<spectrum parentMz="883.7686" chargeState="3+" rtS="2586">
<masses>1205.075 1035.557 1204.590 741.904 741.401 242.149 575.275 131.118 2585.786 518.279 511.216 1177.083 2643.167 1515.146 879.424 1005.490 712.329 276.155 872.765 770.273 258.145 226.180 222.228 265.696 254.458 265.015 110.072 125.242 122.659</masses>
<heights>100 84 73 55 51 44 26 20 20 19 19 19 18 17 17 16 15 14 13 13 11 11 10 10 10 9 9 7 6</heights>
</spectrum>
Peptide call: LQGDNLEERTEESLPILHSPDEK
Chance of being right: 60%
Precursor neutral mass: 2648.284 Da
Peak labels:
y9+ 1035.557
y21++ 1204.590
b2+ 242.149
y5+ 575.275
y9++ 518.279
b5-NH3+ 511.216
y6+ 712.329
y2+ 276.155
y2-H2O+ 258.145
immonium H 110.072

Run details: Source species: Homo sapiens. The protein sample was treated with trypsin for digestion. The spectra were recorded with HCD fragmentation.